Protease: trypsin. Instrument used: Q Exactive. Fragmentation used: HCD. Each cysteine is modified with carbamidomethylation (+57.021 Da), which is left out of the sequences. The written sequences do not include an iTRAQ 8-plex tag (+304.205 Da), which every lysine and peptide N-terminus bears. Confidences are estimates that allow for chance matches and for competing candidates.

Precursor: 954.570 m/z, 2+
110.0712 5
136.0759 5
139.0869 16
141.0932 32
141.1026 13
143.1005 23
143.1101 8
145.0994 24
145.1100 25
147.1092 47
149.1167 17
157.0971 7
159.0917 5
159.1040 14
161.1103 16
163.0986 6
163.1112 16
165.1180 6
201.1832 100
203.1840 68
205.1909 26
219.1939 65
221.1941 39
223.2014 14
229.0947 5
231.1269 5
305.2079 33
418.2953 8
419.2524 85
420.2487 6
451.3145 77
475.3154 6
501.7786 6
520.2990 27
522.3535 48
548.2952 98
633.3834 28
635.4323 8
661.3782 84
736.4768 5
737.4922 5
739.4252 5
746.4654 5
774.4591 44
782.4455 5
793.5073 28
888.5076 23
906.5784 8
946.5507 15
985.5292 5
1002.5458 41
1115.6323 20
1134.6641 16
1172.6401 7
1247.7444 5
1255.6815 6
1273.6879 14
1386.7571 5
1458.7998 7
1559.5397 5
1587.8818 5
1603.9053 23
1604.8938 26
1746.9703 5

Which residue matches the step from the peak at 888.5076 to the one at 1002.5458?
The interval measures 114.0382 and matches asparagine (N), residue mass 114.0429.

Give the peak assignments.
451.3145 -> y1+, 522.3535 -> y2+, 635.4323 -> y3+, 736.4768 -> y4+, 793.5073 -> y5+, 906.5784 -> y6+, 1134.6641 -> y8+, 1247.7444 -> y9+, 419.2524 -> b1+, 548.2952 -> b2+, 661.3782 -> b3+, 774.4591 -> b4+, 888.5076 -> b5+, 1002.5458 -> b6+, 1115.6323 -> b7+, 1172.6401 -> b8+, 1273.6879 -> b9+, 1386.7571 -> b10+, 985.5292 -> b6-NH3+, 1255.6815 -> b9-H2O+, 520.2990 -> a2+, 633.3834 -> a3+, 746.4654 -> a4+, 305.2079 -> intact tag

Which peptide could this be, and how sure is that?
NELINNLGTIAK
Est. probability: 99%
Next best: none

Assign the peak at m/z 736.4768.
The peak at m/z 736.4768 is y4+: the last 4 residues (TIAK), charge 1+.

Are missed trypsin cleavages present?
Count: 0.

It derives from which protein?
Heat shock protein 90 (Q6TP37, Prorocentrum micans), residues 62 to 73 (not unique: other genes encoding it, 6).